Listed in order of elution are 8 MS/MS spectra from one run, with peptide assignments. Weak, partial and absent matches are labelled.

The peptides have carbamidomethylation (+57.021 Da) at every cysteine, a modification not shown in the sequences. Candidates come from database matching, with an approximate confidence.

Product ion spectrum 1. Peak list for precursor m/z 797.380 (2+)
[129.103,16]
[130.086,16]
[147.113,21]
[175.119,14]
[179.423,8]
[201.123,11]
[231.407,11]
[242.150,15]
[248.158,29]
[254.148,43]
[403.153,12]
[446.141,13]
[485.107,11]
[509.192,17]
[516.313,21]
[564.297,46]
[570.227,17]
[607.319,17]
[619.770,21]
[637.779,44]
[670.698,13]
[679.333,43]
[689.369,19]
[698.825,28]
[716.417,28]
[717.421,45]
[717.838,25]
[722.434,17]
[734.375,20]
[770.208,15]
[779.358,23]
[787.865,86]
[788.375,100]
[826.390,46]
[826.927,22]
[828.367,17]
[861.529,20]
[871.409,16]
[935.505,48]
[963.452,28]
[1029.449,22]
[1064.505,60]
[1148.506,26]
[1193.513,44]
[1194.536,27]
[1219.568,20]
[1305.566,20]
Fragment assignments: {"788.375": "precursor-NH3++", "787.865": "precursor-H2O++", "1064.505": "y9+", "826.390": "y7+", "564.297": "y5+", "254.148": "b3-H2O+", "679.333": "y6+", "248.158": "y2+", "963.452": "y8+", "717.838": "y12++", "1029.449": "b9+", "147.113": "y1+", "129.103": "y1-H2O+", "130.086": "y1-NH3+", "242.150": "int LQ", "201.123": "int SL"}
Ranked matches:
  ASLQETHFDSTQTK at M+1: very likely, 90%
Calculated monoisotopic mass: 1591.7478 Da | Protein match: UBX domain-containing protein 7 (UBXN7, O94888) | Precursor neutral mass: 1592.745 Da (M+1 peak) | Order not shown by the fragments: A1-S2, L3-E5, S10-Q12

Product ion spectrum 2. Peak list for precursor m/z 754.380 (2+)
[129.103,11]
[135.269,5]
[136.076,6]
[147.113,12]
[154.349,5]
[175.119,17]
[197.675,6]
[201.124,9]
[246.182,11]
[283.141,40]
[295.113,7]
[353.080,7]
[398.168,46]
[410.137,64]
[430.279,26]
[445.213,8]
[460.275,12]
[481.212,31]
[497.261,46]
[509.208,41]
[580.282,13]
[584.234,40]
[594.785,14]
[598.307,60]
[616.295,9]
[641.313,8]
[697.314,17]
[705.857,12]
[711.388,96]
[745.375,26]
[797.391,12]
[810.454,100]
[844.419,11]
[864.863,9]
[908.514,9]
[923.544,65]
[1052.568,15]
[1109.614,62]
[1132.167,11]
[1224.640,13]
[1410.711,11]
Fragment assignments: {"810.454": "y7+", "711.388": "y6+", "923.544": "y8+", "1109.614": "y10+", "598.307": "y5+", "497.261": "y4+", "398.168": "b4+", "584.234": "b6+", "283.141": "b3+", "745.375": "precursor-NH3++", "697.314": "b7+", "175.119": "y1+", "1052.568": "y9+", "1224.640": "y11+"}
Ranked matches:
  PGQDGEIVITGQHR at M+1: very likely, 90%
Calculated monoisotopic mass: 1505.7587 Da | Protein match: Activating signal cointegrator 1 complex subunit 1 (ASCC1, Q8N9N2) | Precursor neutral mass: 1506.745 Da (M+1 peak) | Order not shown by the fragments: P1-Q3, G11-H13

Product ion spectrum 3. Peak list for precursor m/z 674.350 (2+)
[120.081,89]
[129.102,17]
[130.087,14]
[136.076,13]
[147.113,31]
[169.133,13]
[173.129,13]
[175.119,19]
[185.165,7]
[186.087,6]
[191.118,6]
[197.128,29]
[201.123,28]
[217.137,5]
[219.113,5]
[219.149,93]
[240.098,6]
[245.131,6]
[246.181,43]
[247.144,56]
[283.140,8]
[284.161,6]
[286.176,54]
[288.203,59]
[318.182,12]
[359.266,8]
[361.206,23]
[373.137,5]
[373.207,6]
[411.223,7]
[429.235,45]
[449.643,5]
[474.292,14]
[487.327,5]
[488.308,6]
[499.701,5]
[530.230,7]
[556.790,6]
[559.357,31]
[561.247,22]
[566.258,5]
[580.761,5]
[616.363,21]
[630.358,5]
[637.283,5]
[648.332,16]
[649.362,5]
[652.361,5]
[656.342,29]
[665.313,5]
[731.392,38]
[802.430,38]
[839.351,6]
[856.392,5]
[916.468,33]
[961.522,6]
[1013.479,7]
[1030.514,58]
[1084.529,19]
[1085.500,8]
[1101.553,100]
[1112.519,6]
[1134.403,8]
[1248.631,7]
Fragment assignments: {"1101.553": "y10+", "219.149": "a2+", "120.081": "imm. F", "1030.514": "y9+", "247.144": "b2+", "246.181": "y2+", "802.430": "y7+", "731.392": "y6+", "916.468": "y8+", "147.113": "y1+", "616.363": "y5+", "1084.529": "y10-NH3+", "129.102": "y1-H2O+", "130.087": "y1-NH3+", "318.182": "b3+", "1085.500": "b10-NH3+", "359.266": "y3+", "1013.479": "y9-NH3+", "1248.631": "y11+", "186.087": "int AN", "191.118": "int FA-CO", "488.308": "y4+", "373.137": "int DQQ[Deamidated]", "219.113": "int FA"}
Ranked matches:
  VFANNADQQ[Deamidated]LVK: toss-up, 60%
  VFANNADQ[Deamidated]QLVK: toss-up, 40%
These differ only in where the modification sits.
Protein match: PCI domain-containing protein 2 (PCID2, Q5JVF3) | Precursor neutral mass: 1346.685 Da

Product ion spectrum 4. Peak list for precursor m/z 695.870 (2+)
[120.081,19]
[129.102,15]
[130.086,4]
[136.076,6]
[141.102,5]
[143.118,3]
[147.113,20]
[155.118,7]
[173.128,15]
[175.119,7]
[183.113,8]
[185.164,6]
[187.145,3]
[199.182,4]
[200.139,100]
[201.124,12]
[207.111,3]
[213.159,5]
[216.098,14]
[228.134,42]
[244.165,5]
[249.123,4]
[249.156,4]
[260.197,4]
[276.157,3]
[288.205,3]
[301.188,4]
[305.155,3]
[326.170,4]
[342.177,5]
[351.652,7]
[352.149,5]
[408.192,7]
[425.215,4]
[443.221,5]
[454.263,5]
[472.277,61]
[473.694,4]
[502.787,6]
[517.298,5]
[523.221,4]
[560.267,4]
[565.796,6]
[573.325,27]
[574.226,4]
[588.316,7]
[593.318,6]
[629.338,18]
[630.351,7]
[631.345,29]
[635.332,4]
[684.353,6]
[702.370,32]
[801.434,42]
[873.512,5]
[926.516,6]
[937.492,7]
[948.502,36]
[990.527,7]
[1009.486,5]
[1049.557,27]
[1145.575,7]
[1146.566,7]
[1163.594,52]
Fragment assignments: {"200.139": "a2+", "472.277": "y4+", "1163.594": "y10+", "228.134": "b2+", "801.434": "y7+", "948.502": "y8+", "702.370": "y6+", "1049.557": "y9+", "573.325": "y5+", "147.113": "y1+", "120.081": "imm. F", "129.102": "y1-H2O+", "216.098": "int NT", "1146.566": "y10-NH3+", "1145.575": "y10-H2O+", "684.353": "y6-H2O+", "443.221": "b4+", "342.177": "b3+", "454.263": "y4-H2O+", "130.086": "y1-NH3+", "326.170": "int PVQ[Deamidated]", "425.215": "b4-H2O+", "249.123": "int TF", "276.157": "y2+"}
Ranked matches:
  NINTFVETPVQ[Deamidated]K: very likely, 90%
Calculated monoisotopic mass: 1389.7140 Da | Protein match: Proliferation marker protein Ki-67 (MKI67, P46013) | Precursor neutral mass: 1389.725 Da | Order not shown by the fragments: N1-I2, P9-V10

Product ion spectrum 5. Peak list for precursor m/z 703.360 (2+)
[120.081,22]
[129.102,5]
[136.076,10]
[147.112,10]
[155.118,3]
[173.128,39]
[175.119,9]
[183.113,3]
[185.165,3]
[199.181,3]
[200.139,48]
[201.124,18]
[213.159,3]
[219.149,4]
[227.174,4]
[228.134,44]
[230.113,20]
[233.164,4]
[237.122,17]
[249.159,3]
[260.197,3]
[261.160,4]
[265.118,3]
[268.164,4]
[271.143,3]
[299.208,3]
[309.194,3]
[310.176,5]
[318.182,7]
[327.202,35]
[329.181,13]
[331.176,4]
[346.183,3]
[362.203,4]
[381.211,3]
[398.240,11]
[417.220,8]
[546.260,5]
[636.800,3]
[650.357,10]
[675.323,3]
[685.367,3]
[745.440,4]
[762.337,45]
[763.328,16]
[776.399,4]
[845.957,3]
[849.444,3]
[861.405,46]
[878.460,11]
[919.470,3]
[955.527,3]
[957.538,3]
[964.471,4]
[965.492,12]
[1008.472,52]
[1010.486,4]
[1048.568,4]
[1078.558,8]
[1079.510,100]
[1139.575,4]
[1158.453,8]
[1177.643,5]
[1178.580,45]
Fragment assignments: {"1079.510": "y10+", "1008.472": "y9+", "200.139": "a2+", "861.405": "y8+", "1178.580": "y11+", "762.337": "y7+", "228.134": "b2+", "327.202": "b3+", "120.081": "imm. F", "398.240": "b4+", "175.119": "y1+", "417.220": "y4+", "318.182": "int VAF", "546.260": "y5+", "310.176": "b3-NH3+", "299.208": "a3+", "185.165": "int LV-CO", "213.159": "int LV", "381.211": "b4-NH3+", "346.183": "y3+", "309.194": "b3-H2O+"}
Ranked matches:
  NLVAFVSQ[Deamidated]EAGNR: near certain, 99%
Calculated monoisotopic mass: 1404.6997 Da | Protein match: Proteasome assembly chaperone 3 (PSMG3, Q9BT73) | Precursor neutral mass: 1404.705 Da | Order not shown by the fragments: N1-L2, S7-Q8, G11-N12

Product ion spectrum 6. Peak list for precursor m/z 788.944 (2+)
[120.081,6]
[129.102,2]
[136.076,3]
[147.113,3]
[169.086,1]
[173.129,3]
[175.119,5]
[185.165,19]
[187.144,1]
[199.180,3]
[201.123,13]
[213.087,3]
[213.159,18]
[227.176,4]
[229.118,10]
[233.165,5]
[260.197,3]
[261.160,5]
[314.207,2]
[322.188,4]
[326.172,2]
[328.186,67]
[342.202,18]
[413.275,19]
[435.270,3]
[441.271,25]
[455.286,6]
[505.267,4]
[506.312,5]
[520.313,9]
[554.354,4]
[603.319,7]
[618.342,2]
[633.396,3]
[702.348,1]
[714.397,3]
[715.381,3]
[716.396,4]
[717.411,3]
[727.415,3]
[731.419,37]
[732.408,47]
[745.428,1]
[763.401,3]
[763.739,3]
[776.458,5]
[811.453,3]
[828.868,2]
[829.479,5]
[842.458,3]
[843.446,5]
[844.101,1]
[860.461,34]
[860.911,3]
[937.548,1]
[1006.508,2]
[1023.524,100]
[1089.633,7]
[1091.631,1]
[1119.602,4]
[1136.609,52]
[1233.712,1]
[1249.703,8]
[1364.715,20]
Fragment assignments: {"1023.524": "y8+", "328.186": "b3+", "1136.609": "y9+", "732.408": "y6+", "860.461": "y7+", "441.271": "b4+", "1364.715": "y11+", "413.275": "a4+", "185.165": "a2+", "342.202": "int LDI", "213.159": "b2+", "201.123": "int LD-CO", "229.118": "int LD", "1249.703": "y10+", "120.081": "imm. F", "455.286": "int LDII", "506.312": "y4+", "175.119": "y1+", "261.160": "int IF", "233.165": "int IF-CO", "554.354": "b5+", "505.267": "int DIIY", "227.176": "int II", "322.188": "y2+", "136.076": "imm. Y", "199.180": "int II-CO", "435.270": "y3+", "715.381": "y6-NH3+", "717.411": "b6+", "1006.508": "y8-NH3+"}
Ranked matches:
  VLDIIYQPQ[Deamidated]AIFR: very likely, 85%
  VLDIIYQ[Deamidated]PQAIFR: long shot, 15%
These differ only in where the modification sits.
Calculated monoisotopic mass: 1575.8661 Da | Protein match: Notchless protein homolog 1 (NLE1, Q9NVX2) | Precursor neutral mass: 1575.873 Da | Order not shown by the fragments: V1-L2, P8-Q9

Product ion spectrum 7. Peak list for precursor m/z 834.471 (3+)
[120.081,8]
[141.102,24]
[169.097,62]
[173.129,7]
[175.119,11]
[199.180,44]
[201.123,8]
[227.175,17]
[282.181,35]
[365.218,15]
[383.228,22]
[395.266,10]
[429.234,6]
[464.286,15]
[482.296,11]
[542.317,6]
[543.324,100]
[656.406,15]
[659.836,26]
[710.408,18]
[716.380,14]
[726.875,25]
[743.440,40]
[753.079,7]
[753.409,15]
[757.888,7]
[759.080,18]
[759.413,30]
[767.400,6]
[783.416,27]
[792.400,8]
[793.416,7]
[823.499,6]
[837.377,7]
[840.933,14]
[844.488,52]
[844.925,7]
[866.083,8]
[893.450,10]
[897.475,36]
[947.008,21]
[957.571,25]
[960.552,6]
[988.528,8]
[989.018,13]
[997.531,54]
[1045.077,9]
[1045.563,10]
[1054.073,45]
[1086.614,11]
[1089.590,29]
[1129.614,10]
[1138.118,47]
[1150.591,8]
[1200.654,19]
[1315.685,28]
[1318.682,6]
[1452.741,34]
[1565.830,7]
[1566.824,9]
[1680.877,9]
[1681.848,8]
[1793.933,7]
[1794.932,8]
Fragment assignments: {"543.324": "y5+", "169.097": "int PA", "997.531": "y18++", "844.488": "y8+", "1138.118": "y21++", "1054.073": "y19++", "199.180": "a2+", "743.440": "y7+", "897.475": "y16++", "282.181": "int LPA", "1452.741": "y13+", "759.413": "y21+++ M+1", "1089.590": "y20++", "1315.685": "y12+", "783.416": "y14++", "726.875": "y13++", "957.571": "y9+", "141.102": "int PA-CO", "383.228": "int PALT", "947.008": "y17++", "1200.654": "y11+", "759.080": "y21+++", "227.175": "b2+", "656.406": "y6+", "840.933": "y15++", "989.018": "y18-NH3++", "482.296": "int PALTV", "175.119": "y1+", "1086.614": "y10+", "1129.614": "y21-NH3++", "395.266": "b4+", "1045.563": "y19-NH3++", "1566.824": "y14+ M+1", "1794.932": "y16+ M+1", "201.123": "int TV", "988.528": "y18-H2O++", "173.129": "int TV-CO", "1793.933": "y16+", "1565.830": "y14+", "429.234": "int TVLD"}
Ranked matches:
  LLPALTVLDIHDNQ[Deamidated]LTSLPSAIR: very likely, 90%
  LLPALTVLDIHDN[Deamidated]QLTSLPSAIR: long shot, 10%
These differ only in where the modification sits.
Calculated monoisotopic mass: 2500.3901 Da | Protein match: Leucine-rich repeat-containing protein 40 (LRRC40, Q9H9A6) | Precursor neutral mass: 2500.391 Da | Order not shown by the fragments: P19-I22

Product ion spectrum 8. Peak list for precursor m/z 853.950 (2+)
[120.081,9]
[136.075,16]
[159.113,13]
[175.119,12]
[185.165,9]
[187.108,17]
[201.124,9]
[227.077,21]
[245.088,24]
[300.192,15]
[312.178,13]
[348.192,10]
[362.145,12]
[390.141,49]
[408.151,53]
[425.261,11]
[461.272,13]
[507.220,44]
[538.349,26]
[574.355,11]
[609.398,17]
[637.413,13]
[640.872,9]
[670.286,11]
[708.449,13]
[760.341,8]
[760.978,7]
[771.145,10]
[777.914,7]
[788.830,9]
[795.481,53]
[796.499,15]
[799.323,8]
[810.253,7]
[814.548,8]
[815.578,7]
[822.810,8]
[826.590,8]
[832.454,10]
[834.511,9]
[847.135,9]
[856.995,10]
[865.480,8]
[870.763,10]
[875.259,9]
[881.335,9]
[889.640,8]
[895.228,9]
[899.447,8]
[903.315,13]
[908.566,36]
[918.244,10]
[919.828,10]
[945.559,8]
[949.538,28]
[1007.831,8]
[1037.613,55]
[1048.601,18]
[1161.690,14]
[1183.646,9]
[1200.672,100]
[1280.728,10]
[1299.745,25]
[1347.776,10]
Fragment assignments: {"1200.672": "y10+", "1037.613": "y9+", "795.481": "y7+", "408.151": "b4+", "390.141": "b4-H2O+", "507.220": "b5+", "908.566": "y8+", "538.349": "y4+", "1299.745": "y11+", "245.088": "b3+", "227.077": "b3-H2O+", "136.075": "imm. Y", "637.413": "y5+", "708.449": "y6+", "312.178": "y2+", "175.119": "y1+", "670.286": "b6+", "425.261": "y3+", "201.124": "int LS", "1183.646": "y10-NH3+", "799.323": "b7+"}
Ranked matches:
  [Carbamyl]-GGSYVYELSAVLIHR: near certain, 99%
Calculated monoisotopic mass: 1705.8788 Da | Protein match: Ubiquitin carboxyl-terminal hydrolase 48 (USP48, Q86UV5) | Precursor neutral mass: 1705.885 Da | Order not shown by the fragments: G1-S3

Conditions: Organism(s): Homo sapiens. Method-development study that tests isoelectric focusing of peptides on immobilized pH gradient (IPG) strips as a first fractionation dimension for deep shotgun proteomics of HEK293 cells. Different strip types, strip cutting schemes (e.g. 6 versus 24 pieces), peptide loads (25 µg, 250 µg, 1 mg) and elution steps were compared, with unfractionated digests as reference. Sample conditions: run type: fraction series; strain: HEK293; material: cells; fraction: 13. Proteolysis: trypsin. Fragmentation was carried out by HCD.